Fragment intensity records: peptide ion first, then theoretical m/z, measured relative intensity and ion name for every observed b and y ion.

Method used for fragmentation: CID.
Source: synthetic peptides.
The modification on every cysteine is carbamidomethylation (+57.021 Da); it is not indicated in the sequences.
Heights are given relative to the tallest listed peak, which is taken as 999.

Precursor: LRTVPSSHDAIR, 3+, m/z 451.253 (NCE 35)
175.119 117 y1
180.124 1 y3^2
186.124 3 b3^2
235.658 16 b4^2
270.192 88 b2
284.184 60 b5^2
288.203 57 y2
306.167 829 y5^2
327.700 28 b6^2
349.683 231 y6^2
359.240 419 y3
371.216 48 b7^2
371.240 48 b3
393.199 24 y7^2
439.746 857 b8^2
441.725 197 y8^2
470.309 344 b4
474.267 999 y4
491.259 17 y9^2
497.259 323 b9^2
532.778 166 b10^2
541.783 36 y10^2
567.361 19 b5
589.320 63 b11^2
611.326 295 y5
654.393 218 b6
698.358 115 y6
741.425 404 b7
785.390 65 y7
878.484 2 b8
882.443 35 y8
981.511 1 y9
993.511 1 b9
1064.548 1 b10
1082.559 1 y10

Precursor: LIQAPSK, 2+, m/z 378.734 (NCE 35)
147.113 4 y1
227.175 343 b2
234.145 4 y2
265.650 20 y5^2
331.198 29 y3
355.234 99 b3
402.235 151 y4
426.271 20 b4
523.324 1 b5
530.293 999 y5
610.356 4 b6
643.377 31 y6

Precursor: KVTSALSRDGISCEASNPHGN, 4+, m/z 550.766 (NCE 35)
164.074 2 y3^2
212.601 46 y4^2
228.171 5 b2
244.147 46 b5^2
269.622 21 y5^2
281.840 12 b8^3
300.689 31 b6^2
313.138 68 y6^2
320.182 12 b9^3
327.141 49 y3
329.218 5 b3
344.205 11 b7^2
348.657 124 y7^2
376.884 60 b11^3
405.895 143 b12^3
413.178 31 y8^2
416.250 22 b4
422.256 56 b8^2
424.194 385 y4
459.238 24 b13^3
487.287 119 b5
493.193 154 y9^2
502.252 353 b14^3
505.220 890 y14^3
508.280 181 b10^2
525.931 999 b15^3
534.230 177 y15^3
554.942 22 b16^3
564.822 618 b11^2
592.956 196 b17^3
593.251 196 y11^2
595.604 46 y17^3
600.372 58 b6
608.338 437 b12^2
624.615 38 y18^3
625.269 541 y6
625.307 541 b18^3
658.297 120 y19^3
670.994 66 b19^3
679.276 206 y13^2
687.404 38 b7
688.354 276 b13^2
690.001 418 b20^3
691.320 85 y20^3
696.306 389 y7
752.875 762 b14^2
757.326 26 y14^2
788.393 324 b15^2
825.349 56 y8
843.505 7 b8
857.384 28 y16^2
888.931 61 b17^2
936.419 19 y18^2
937.457 20 b18^2
958.532 7 b9
985.379 3 y9
1034.497 1 b20^2
1128.637 2 b11

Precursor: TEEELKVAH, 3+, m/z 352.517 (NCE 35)
114.061 1 y2^2
156.077 115 y1
163.595 2 y3^2
227.114 19 y2
227.642 19 y4^2
231.098 271 b2
284.184 694 y5^2
326.182 271 y3
348.706 1 y6^2
360.140 17 b3
365.685 6 b6^2
413.227 999 y7^2
450.737 14 b8^2
454.277 37 y4
477.748 796 y8^2
489.183 152 b4
567.361 21 y5
602.267 4 b5
696.404 8 y6
730.362 3 b6
825.446 1 y7
829.430 1 b7